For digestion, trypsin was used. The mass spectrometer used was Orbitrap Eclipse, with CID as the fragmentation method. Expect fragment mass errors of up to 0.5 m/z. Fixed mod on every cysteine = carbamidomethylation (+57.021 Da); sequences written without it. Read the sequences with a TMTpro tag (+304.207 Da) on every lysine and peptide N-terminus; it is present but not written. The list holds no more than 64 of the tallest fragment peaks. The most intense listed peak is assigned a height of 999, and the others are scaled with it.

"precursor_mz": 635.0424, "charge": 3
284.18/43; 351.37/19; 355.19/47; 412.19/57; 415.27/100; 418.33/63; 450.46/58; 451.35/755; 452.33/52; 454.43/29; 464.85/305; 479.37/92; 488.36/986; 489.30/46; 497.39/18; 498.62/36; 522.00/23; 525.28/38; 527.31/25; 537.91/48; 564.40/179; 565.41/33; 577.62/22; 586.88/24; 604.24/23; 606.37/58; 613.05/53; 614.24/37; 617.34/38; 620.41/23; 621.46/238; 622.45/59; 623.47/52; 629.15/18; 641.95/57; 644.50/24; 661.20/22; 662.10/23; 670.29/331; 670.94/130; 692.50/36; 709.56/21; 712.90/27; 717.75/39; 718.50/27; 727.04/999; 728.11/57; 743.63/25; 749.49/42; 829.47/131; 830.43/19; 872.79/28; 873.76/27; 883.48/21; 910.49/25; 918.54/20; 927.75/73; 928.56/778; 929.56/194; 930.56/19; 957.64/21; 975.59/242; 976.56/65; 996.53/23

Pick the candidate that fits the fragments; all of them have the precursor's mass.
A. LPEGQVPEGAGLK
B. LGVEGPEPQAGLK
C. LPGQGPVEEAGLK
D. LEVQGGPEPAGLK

Which one? A, LPEGQVPEGAGLK. For the b and y ions, the match counts are 13 for A, 6 for B, 7 for C and 9 for D.

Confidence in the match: secure
Annotation: [(415.27, "b5^2"), (418.33, "b1"), (451.35, "y1"), (452.33, "y1 isotope"), (464.85, "b6^2"), (479.37, "y7-18^2"), (488.36, "y7^2"), (537.91, "y8^2"), (564.40, "y2"), (565.41, "y2 isotope"), (606.37, "b9^2"), (621.46, "y3"), (622.45, "y3 isotope"), (644.50, "b3"), (670.29, "b11^2"), (692.50, "y4"), (727.04, "b12^2"), (743.63, "y12^2"), (749.49, "y5"), (829.47, "b5"), (830.43, "b5 isotope"), (928.56, "b6"), (929.56, "b6 isotope"), (975.59, "y7"), (976.56, "y7 isotope")]